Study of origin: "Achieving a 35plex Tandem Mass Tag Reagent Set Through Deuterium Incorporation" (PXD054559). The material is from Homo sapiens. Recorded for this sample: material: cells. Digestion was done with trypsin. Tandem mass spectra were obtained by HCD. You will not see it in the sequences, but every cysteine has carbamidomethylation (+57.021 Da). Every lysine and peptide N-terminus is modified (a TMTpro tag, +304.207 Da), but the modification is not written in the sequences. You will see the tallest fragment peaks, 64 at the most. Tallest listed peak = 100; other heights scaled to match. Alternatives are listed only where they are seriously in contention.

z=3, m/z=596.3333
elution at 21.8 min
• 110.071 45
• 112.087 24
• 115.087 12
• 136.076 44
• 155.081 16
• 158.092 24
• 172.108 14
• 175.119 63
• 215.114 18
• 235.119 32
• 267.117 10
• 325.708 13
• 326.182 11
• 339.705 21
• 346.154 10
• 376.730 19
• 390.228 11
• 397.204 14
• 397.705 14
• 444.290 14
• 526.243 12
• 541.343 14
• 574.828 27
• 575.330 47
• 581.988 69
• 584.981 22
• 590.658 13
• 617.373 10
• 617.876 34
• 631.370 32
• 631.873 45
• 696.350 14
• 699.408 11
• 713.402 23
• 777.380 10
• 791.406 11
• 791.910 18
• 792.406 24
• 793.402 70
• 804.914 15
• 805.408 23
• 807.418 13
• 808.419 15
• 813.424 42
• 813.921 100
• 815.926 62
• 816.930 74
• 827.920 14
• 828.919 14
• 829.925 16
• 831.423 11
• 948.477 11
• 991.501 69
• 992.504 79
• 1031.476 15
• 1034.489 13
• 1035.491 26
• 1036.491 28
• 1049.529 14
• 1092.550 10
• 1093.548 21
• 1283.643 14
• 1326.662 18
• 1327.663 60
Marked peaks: y9 iso1 = 992.504, y7 = 793.402, y9 = 991.501, y1 = 175.119, b9++ iso1 = 631.873, Imm-H = 110.071, Imm-Y = 136.076, b9++ = 631.370, b8++ = 574.828, Imm-R-NH3 = 112.087, y1-NH3 = 158.092, b3-NH3++ = 339.705, y2-NH3 = 215.114, y12 = 1326.662, b2-NH3 = 541.343, y6 = 696.350, y7++ = 397.204, precursor-NH3+++ = 590.658, y4 = 526.243, b4-NH3++ = 390.228, y3-NH3 = 346.154, y10 = 1092.550
First choice: RPHTPTPGIYMGR
Match probability: 0.90
Alternatives: none close
Mods: only the fixed ones
Chemical formula: C73[13C]7H128N22[15N]2O20S
Monoisotopic mass: 1785.9633 Da
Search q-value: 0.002
Protein: Transformer-2 protein homolog beta (TRA2B, P62995)
Location: 198-210
Measured neutral mass: 1785.978 Da
Stretches of unproven order: P2-H3, P5-T6, Y10-G12